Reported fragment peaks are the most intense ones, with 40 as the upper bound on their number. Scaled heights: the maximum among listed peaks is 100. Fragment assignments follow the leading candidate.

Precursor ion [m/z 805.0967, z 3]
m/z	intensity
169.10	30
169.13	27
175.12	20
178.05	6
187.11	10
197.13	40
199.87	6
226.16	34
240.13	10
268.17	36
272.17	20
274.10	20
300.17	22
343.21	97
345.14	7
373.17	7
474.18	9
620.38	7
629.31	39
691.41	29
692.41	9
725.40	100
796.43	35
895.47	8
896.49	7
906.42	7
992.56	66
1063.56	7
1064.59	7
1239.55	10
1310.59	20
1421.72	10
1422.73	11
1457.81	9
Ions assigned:
- 175.12: y1
- 343.21: y3
- 725.40: y7
- 796.43: y8
- 992.56: y10
- 1457.81: y15
- 187.11: b2
- 373.17: b4
- 1421.72: b15
- 169.10: b2-H2O
- 240.13: b3-H2O
- 169.13: internal PV-CO
- 197.13: internal PV
- 226.16: internal PK
- 268.17: internal VAP
- 274.10: internal SAD
- 345.14: internal SADA
- 620.38: internal PKPPTV
- 1422.73: b15+i
First choice: VSADAESAPKPPTVAPVAPAVDPAR (0.90)
Mods: none; Formula: C106H173N29O35; Monoisotopic mass: 2412.2649 Da; Precursor error: +1.4 ppm; Matched intensity: 74%; Bond coverage: 8 of 24; Stretches of unproven order: V1-S2, A3-D4, A5-K10, P11-A15, P16-V17, P19-D22, P23-A24

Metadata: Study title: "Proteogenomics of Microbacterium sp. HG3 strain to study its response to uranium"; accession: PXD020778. The sample was prepared from Microbacterium sp. The sample: strain: HG3. The protease here was trypsin. The experiment used Q Exactive HF as its mass spectrometer.